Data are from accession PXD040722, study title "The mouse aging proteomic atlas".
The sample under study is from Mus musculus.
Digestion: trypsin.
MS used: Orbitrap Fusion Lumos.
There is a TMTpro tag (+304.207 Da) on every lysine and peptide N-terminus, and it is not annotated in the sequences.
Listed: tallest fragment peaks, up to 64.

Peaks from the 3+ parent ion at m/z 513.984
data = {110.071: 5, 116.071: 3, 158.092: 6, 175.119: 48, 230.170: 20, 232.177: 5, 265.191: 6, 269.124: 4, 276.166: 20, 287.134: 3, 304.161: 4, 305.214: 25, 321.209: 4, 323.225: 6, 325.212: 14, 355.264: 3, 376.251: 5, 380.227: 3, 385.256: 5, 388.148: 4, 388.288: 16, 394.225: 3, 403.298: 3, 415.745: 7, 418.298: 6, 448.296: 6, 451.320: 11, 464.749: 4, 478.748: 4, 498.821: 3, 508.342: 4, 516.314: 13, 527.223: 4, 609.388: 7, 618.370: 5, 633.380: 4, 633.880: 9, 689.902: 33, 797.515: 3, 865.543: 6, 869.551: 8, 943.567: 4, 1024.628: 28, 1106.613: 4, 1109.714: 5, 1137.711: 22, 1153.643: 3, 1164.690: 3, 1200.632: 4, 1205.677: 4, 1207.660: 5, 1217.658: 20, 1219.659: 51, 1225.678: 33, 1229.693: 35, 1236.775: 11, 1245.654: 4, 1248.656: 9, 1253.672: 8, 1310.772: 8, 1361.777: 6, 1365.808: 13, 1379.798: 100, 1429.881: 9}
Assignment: ASKELVER, 0.99
Share of listed intensity explained: 24%; Protein match: Eukaryotic translation initiation factor 3 subunit B (Eif3b, Q8JZQ9); Residues: 731-738; Species: Mus musculus; Observed mass: 1538.930 Da
Peak annotations:
- y1 +R, 175.119
- y2 +E, 304.161
- y4 +LV, 516.314
- y7 +SKE, 1164.690
- b1 +A, 376.251
- b3^2+ +SK, 448.296
- b4 +E, 1024.628
- b5 +L, 1137.711
- b6 +V, 1236.775
- y1-NH3, 158.092
- y2-NH3, 287.134
- a5, 1109.714
- intact tag, 305.214